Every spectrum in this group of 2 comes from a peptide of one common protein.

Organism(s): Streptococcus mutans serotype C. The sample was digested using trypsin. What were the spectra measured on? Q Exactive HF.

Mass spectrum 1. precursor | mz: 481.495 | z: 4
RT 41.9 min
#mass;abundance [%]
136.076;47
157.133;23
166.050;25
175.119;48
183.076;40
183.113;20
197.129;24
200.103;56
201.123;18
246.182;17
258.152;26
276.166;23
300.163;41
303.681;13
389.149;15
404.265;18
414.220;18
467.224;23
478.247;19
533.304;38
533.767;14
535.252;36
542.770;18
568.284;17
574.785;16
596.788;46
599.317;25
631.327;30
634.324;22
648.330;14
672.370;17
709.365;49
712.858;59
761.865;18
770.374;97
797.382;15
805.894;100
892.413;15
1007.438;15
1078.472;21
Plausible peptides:
* AQIADYIRENTDEKTR (confidence 99%)
Marked peaks: 136.076: Y immonium, 175.119: y1, 183.076: b2-NH3, 200.103: b2, 276.166: y2, 404.265: y3, 533.304: y4, 574.785: y9^2, 631.327: y10^2, 648.330: y5, 712.858: y11^2, 761.865: y12-NH3^2, 770.374: y12^2, 797.382: y13-NH3^2, 805.894: y13^2

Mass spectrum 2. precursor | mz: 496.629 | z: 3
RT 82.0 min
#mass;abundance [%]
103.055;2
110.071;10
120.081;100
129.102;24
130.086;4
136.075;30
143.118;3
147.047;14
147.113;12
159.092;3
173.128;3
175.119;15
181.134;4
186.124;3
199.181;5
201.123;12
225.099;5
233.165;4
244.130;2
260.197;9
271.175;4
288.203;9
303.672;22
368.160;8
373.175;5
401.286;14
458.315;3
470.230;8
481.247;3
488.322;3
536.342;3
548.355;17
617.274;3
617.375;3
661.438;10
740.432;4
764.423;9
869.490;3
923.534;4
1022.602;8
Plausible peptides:
* LSHKVFDLFLLR (confidence 99%)
Marked peaks: 110.071: H immonium, 120.081: F immonium, 173.128: a2, 175.119: y1, 201.123: b2, 225.099: internal SH, 271.175: y2-NH3, 288.203: y2, 401.286: y3, 548.355: y4, 661.438: y5, 923.534: y7, 1022.602: y8

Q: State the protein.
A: DUF2079 domain-containing protein (IGS65_007160, A0AAX1K143).

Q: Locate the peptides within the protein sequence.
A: LSHKVFDLFLLR (378-389), AQIADYIRENTDEKTR (420-435).

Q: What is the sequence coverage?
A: That is 28 of 523 residues, so 5%.